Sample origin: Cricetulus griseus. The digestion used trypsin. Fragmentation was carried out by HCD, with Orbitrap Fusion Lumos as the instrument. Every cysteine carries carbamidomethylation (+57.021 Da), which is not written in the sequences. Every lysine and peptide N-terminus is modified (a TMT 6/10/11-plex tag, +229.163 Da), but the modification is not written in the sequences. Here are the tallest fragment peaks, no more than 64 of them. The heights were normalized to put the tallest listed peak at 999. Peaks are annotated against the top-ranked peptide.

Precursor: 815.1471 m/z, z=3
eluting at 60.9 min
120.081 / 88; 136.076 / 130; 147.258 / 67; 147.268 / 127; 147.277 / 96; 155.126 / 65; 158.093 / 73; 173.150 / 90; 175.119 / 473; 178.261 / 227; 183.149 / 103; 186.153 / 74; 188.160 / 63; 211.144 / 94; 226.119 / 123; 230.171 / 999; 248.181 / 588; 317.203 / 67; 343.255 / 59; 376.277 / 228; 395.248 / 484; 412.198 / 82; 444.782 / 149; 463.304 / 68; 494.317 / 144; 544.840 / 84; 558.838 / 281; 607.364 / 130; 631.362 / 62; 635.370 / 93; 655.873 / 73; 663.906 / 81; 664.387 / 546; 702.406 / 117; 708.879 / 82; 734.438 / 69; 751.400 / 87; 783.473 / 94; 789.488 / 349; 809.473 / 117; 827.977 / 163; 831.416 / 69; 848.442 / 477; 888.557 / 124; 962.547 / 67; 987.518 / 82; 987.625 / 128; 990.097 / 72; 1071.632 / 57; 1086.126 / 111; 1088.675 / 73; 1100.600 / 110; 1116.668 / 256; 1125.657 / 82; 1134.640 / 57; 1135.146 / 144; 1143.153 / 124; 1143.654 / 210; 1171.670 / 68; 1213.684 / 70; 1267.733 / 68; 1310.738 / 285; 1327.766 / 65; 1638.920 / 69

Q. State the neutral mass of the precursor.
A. Evaluating 3 × (m/z − 1.00728) gives 2442.419 Da.

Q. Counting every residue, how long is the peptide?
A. Length: 16 residues.

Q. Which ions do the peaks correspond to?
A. 230.171 -> tag ion, 664.387 -> y10²⁺, 395.248 -> b3²⁺, 848.442 -> y6, 175.119 -> y1, 789.488 -> b3, 1310.738 -> y10-NH3, 558.838 -> b6²⁺, 1116.668 -> b6, 827.977 -> y13²⁺, 444.782 -> b4²⁺, 494.317 -> b5²⁺, 136.076 -> Imm-Y, 607.364 -> b7²⁺, 987.625 -> b5, 888.557 -> b4, 226.119 -> internal-PQ, 809.473 -> p-NH3³⁺, 1100.600 -> y8-NH3, 183.149 -> internal-PL-CO, 211.144 -> internal-PL, 987.518 -> y7-NH3, 412.198 -> internal-PQW, 663.906 -> b8²⁺, 1088.675 -> a6, 158.093 -> y1-NH3, 655.873 -> y10-NH3²⁺, 1213.684 -> y9-NH3, 831.416 -> y6-NH3, 317.203 -> b1, 1327.766 -> y10

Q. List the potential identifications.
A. SKDVVEPLLRPQWYVR (confidence 99%)

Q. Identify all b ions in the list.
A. b1, b3, b4, b5, b6, b7 and b8.

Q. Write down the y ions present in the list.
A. y1, y6, y10 and y13.

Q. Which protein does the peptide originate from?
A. U6 snRNA-associated Sm-like protein LSm2 (H671_1g2778, A0A061IM03), residues 890 to 905 (other genes whose proteins hold it: 2).

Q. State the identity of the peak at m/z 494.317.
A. m/z 494.317: b5²⁺, the first 5 residues (SKDVV), charge 2+.